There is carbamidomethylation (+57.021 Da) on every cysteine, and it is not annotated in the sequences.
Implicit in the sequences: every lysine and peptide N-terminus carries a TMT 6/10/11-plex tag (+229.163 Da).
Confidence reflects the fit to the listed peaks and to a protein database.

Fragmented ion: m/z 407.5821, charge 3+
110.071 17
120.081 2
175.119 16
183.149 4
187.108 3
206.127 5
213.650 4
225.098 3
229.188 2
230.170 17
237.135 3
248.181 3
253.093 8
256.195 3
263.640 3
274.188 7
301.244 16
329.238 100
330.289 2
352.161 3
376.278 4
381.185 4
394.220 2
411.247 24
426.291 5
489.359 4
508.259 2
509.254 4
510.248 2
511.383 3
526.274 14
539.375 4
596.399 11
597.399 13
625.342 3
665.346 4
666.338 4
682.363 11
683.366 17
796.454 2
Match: VPIGVDHVR (99%)
Modifications: only the fixed ones
Elemental formula: C52[13C]4H94N15[15N]O14
Bond coverage: 8 of 8
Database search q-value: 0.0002
Protein: C3 and PZP-like alpha-2-macroglobulin domain-containing protein 8 (CPAMD8, Q8IZJ3)
Location: 917-925
Protein's organism: Homo sapiens
Observed mass: 1219.724 Da
Order not shown by the fragments: none
Labelled peaks: y1 at 175.119, y2 at 274.188, y3 at 411.247, y3^2 at 206.127, y4 at 526.274, y4^2 at 263.640, y5 at 625.342, y6 at 682.363, b1 at 329.238, b2 at 426.291, b3 at 539.375, b4 at 596.399, y3-NH3 at 394.220, y4-H2O at 508.259, a1 at 301.244, a3 at 511.383, internal DH-CO at 225.098, internal HV at 237.135, internal DH at 253.093, internal VDH at 352.161, immonium H at 110.071, whole tag at 230.170

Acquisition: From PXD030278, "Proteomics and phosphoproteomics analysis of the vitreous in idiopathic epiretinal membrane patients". Species sampled: Homo sapiens. Sample details: material: vitreous humor. The digestion used trypsin. Instrument used: Orbitrap Exploris 480. Fragmentation used: HCD.